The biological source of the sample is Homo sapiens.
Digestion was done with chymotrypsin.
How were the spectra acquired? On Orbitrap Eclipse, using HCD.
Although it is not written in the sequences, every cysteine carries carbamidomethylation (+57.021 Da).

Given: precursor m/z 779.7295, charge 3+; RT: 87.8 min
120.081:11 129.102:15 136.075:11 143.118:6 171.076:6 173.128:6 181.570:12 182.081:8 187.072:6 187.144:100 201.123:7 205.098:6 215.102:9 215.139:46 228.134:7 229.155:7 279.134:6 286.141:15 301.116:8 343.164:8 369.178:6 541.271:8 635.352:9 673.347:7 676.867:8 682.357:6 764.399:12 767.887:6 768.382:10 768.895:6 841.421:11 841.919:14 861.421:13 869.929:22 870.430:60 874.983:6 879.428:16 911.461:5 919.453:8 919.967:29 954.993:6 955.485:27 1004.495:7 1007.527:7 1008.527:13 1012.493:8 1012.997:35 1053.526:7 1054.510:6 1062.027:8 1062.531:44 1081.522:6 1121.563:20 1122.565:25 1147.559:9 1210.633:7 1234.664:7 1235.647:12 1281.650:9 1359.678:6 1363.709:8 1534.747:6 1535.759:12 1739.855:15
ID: TIVDAVGFGDQINKDESYRPI
Match confidence: secure, 99%
PTMs: none; Theoretical neutral mass: 2336.1648 Da; Explained intensity: 50%; Bond coverage: 14 of 20; Precursor neutral mass: 2336.167 Da; Peptide ends: one end was not made by the enzyme; Residues whose order the peaks leave open: T1-I2, G9-Q11, S17-R19, P20-I21
Fragment matches: [(120.081, "immonium F"), (136.075, "immonium Y"), (187.144, "a2"), (215.139, "b2"), (228.134, "int. AVG"), (229.155, "y2"), (286.141, "int. VDA"), (301.116, "int. GDQ"), (343.164, "int. DAVG"), (635.352, "y5"), (673.347, "y11-NH3(2+)"), (764.399, "y6"), (767.887, "y13(2+)"), (768.382, "y13(2+) 13C"), (841.421, "y14(2+)"), (841.919, "y14(2+) 13C"), (861.421, "y7-H2O"), (869.929, "y15(2+)"), (879.428, "y7"), (919.453, "y16(2+)"), (954.993, "y17(2+)"), (1007.527, "y8"), (1012.493, "y18(2+)"), (1053.526, "y19-NH3(2+)"), (1062.027, "y19(2+)"), (1121.563, "y9"), (1122.565, "y9 13C"), (1234.664, "y10"), (1534.747, "y13")]